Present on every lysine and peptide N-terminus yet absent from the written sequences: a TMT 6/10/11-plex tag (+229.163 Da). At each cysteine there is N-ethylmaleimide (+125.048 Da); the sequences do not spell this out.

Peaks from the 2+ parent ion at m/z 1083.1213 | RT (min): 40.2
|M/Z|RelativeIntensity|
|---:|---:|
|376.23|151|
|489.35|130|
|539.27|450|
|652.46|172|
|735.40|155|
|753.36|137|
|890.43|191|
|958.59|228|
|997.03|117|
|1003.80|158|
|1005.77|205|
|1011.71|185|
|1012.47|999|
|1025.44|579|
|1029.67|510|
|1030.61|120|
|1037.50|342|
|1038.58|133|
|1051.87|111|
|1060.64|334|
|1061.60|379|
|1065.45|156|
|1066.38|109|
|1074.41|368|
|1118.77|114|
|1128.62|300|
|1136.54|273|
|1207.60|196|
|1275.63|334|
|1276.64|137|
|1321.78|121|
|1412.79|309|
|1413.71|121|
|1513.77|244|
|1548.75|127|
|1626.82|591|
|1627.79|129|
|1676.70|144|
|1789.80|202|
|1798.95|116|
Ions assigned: 376.23: y1 +K; 489.35: y2 +L; 958.59: y6; 1029.67: y7 +A; 1128.62: y8 +V; 1275.63: y9 +F; 1412.79: y10 +H; 1513.77: y11 +T; 1626.82: y12 +L; 1798.95: y14 +GD; 539.27: b3 +HGD; 753.36: b5 +LT; 890.43: b6 +H; 1037.50: b7 +F; 1136.54: b8 +V; 1207.60: b9 +A; 1321.78: b10 +N; 1548.75: b12 +NL; 1676.70: b13 +Q; 1789.80: b14 +L; 735.40: b5-18; 652.46: b4 or b10-18(2+); 1074.41: p-18(2+); 1030.61: y7 isotope; 1038.58: b7 isotope; 1276.64: y9 isotope; 1413.71: y10 isotope; 1627.79: y12 isotope
Suggested sequence: HGDLTHFVANNLQLK (firm)
Formula: C92[13C]8H159N25[15N]2O26; Error: +5.6 ppm; Matched intensity: 65%; Backbone bonds with an ion: 12 of 14; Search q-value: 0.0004; Protein match: BLOC-1-related complex subunit 6 (Borcs6, Q9D6W8); Residues: 215-229; Organism: Mus musculus; Observed mass: 2164.228 Da; Stretches of unproven order: G2-D3, N11-L12

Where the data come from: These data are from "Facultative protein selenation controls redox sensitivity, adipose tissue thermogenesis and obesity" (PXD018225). Organism of origin: Mus musculus. The proteins underwent trypsin digestion. Instrument: LTQ Orbitrap Velos (fragmentation by CID). Fragment tolerance: 0.5 m/z.